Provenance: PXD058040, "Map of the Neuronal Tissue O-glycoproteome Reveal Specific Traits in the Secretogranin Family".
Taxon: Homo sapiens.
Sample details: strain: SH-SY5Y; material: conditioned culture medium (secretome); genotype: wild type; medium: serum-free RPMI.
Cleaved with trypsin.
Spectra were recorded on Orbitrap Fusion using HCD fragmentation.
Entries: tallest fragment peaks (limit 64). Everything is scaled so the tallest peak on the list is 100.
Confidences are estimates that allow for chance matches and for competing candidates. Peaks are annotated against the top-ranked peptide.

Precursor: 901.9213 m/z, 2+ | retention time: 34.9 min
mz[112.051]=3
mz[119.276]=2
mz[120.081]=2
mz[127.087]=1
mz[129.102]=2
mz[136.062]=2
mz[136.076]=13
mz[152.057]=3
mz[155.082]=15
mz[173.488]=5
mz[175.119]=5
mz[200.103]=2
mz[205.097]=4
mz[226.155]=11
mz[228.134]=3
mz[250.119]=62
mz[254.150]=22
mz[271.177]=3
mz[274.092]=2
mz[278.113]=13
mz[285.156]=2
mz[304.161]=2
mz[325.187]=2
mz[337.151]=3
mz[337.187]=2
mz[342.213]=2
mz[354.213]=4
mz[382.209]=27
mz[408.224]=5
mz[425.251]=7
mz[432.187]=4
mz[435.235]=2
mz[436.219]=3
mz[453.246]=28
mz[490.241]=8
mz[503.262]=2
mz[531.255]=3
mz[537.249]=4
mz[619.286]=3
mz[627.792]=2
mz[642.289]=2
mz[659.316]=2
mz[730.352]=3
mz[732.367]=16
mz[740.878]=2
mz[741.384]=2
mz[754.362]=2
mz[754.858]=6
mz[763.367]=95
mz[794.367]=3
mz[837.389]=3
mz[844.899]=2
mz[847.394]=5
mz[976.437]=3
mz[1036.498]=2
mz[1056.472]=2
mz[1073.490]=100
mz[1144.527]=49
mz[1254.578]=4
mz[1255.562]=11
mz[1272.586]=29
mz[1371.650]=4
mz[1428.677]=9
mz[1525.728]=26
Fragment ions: 1073.490 y8, 763.367 y13 2+, 250.119 a2, 1144.527 y9, 1272.586 y10, 453.246 internal-PGVQA, 382.209 internal-PGVQ, 1525.728 y13, 254.150 internal-PGV, 732.367 y5, 155.082 internal-PG, 278.113 b2, 136.076 Y immonium, 1255.562 y10-NH3, 1428.677 y12, 490.241 y3, 754.858 y13-NH3 2+, 847.394 y6, 175.119 y1, 1371.650 y11, 1254.578 y10-H2O, 432.187 b4, 537.249 y8 2+, 619.286 y4, 531.255 b5, 730.352 b7, 228.134 internal-VQ, 976.437 y7, 754.362 y13-H2O 2+, 844.899 y14 2+, 304.161 y2, 503.262 a5, 200.103 internal-QA, 285.156 internal-GVQ, 1056.472 y8-NH3, 627.792 y10-H2O 2+, 659.316 b6, 642.289 b6-NH3, 127.087 internal-PG-CO
Rank 1: (cam)-GYPGVQAPEDLEWER
Est. probability: 85%
PTMs: carbamidomethylation on the N-terminus; Intensity explained: 88%; Cleavages seen: 14 of 14; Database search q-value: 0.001; Taxon: Homo sapiens; Order not shown by the fragments: none